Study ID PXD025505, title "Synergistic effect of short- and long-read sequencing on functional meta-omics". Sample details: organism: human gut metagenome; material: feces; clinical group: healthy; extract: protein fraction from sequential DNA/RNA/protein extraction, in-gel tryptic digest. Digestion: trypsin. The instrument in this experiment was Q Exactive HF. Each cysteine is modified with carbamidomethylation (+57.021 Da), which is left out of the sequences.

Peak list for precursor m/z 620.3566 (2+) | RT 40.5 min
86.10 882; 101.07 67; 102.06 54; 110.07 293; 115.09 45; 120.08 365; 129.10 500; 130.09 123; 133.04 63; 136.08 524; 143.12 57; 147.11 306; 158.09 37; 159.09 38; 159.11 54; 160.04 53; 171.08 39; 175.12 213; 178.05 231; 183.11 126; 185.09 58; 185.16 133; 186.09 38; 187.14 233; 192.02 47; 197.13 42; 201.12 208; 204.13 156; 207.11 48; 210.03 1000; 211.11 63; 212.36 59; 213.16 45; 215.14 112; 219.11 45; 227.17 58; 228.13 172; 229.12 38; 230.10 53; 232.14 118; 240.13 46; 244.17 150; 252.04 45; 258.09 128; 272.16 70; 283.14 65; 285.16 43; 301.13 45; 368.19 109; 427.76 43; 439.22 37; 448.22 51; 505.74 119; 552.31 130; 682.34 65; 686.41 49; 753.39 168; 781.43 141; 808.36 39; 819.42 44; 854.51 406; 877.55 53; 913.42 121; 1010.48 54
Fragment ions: {"y1": 147.11, "y2": 204.13, "y7": 686.41, "y9": 854.51, "y9^2": 427.76, "b2": 228.13, "b3": 285.16, "b8": 753.39, "y1-H2O": 129.10, "y1-NH3": 130.09, "b2-NH3": 211.11, "b4-H2O": 368.19, "int PAA": 240.13, "int PAAQAL": 552.31, "Imm-L/I": 86.10, "Imm-Q": 101.07}
Suggested sequence: LNGTPAAQALVGK (99%)
Chemical formula: C54H94N16O17; Precursor error: +0.3 ppm; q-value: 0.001; Residues the ladder does not order: L1-N2, P5-A6, A7-Q8, A9-V11